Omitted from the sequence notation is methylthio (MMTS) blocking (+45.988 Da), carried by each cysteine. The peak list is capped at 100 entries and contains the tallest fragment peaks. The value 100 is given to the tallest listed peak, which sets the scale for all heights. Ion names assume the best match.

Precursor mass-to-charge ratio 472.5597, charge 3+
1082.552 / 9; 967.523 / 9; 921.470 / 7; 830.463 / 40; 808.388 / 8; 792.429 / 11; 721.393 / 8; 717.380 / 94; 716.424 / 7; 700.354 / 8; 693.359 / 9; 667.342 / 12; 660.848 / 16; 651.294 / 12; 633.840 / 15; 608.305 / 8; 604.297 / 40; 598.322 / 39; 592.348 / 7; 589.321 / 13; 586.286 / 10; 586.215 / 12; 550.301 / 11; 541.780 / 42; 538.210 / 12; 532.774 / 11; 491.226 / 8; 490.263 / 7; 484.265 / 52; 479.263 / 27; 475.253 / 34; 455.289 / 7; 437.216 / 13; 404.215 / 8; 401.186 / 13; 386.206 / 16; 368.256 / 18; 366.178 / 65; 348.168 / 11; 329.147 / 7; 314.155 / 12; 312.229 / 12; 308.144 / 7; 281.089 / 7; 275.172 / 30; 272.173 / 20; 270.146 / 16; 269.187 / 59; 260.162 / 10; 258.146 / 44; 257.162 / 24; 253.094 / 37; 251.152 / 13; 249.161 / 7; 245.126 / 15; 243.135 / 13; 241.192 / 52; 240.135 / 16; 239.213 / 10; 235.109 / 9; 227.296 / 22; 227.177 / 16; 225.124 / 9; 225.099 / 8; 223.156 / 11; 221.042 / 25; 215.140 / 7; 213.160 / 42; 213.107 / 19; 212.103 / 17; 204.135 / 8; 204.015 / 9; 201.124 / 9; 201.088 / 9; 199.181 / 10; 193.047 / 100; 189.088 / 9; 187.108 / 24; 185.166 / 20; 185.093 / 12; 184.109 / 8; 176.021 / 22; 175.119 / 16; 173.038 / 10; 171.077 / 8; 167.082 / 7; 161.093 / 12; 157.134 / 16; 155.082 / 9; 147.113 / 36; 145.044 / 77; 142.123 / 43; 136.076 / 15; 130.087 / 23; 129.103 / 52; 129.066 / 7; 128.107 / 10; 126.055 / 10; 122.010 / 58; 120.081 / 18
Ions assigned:
a2 193.047
y6 717.380
int. IDH 366.178
a1 122.010
y1-H2O 129.103
y8²⁺ 484.265
y2-NH3 258.146
y9²⁺ 541.780
y5 604.297
y7 830.463
y10²⁺ 598.322
y1 147.113
y4 475.253
y2 275.172
int. IDHI 479.263
b2 221.042
y2-H2O 257.162
y1-NH3 130.087
y3-H2O 386.206
y11²⁺ 633.840
y10-H2O²⁺ 589.321
int. AIDH 437.216
b5 586.215
y9-H2O²⁺ 532.774
y5-H2O 586.286
y8 967.523
y9 1082.552
y6-NH3 700.354
y3 404.215
int. AEQ 329.147
Rank 1: CAIDHILEAEQK - high
Modifications: only the fixed ones | Cleavages seen: 11 of 11 | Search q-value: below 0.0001

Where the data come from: The sample material stems from Arabidopsis thaliana. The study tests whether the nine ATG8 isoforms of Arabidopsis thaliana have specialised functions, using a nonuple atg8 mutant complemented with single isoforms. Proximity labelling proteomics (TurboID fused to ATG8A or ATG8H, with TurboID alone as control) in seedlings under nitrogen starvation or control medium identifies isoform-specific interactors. The sample: strain: Col-0; material: seedlings, 7-day-old; extract: streptavidin pull-down of biotinylated proteins, on-bead trypsin digest. Enzyme used for proteolysis: trypsin. MS2 spectra: HCD, acquired on Orbitrap Exploris 480.